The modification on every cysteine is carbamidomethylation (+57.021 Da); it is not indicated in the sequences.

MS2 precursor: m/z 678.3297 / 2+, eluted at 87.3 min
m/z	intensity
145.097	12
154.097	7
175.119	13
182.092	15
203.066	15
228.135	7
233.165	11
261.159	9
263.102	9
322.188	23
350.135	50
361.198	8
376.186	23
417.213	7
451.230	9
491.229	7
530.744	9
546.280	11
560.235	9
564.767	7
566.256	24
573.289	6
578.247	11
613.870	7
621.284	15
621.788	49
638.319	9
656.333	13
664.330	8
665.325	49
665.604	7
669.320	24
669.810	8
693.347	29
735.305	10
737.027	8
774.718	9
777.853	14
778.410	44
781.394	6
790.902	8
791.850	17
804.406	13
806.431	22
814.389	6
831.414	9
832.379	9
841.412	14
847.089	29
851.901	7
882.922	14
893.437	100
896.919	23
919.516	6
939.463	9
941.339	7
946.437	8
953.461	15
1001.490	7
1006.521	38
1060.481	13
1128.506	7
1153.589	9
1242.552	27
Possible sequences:
1. SDFLDLVDEFR (prob. 99%)
Mods: none
Theoretical neutral mass: 1354.6405 Da
Share of listed intensity explained: 46%
Cleavages seen: 9 of 10
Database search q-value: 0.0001
From protein: Uncharacterized protein (TGME49_219710, S8FZD4)
Position in protein: 1836-1846
Species: Toxoplasma gondii
Peak identities: 893.437 y7, 350.135 b3, 665.325 y5, 778.410 y6, 1006.521 y8, 669.320 p-H2O^2, 566.256 y4, 322.188 y2, 376.186 internal-DFL, 203.066 b2, 175.119 y1, 233.165 internal-FL-CO, 578.247 b5, 451.230 y3, 263.102 internal-DF, 1153.589 y9, 560.235 b5-H2O, 261.159 internal-FL, 669.810 p-NH3^2

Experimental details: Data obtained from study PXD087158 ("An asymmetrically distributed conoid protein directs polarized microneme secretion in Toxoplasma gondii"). The sample was taken from Toxoplasma gondii ME49. Sample details: extract: streptavidin enrichment of biotinylated proteins, in-gel tryptic digest. For digestion, trypsin was used.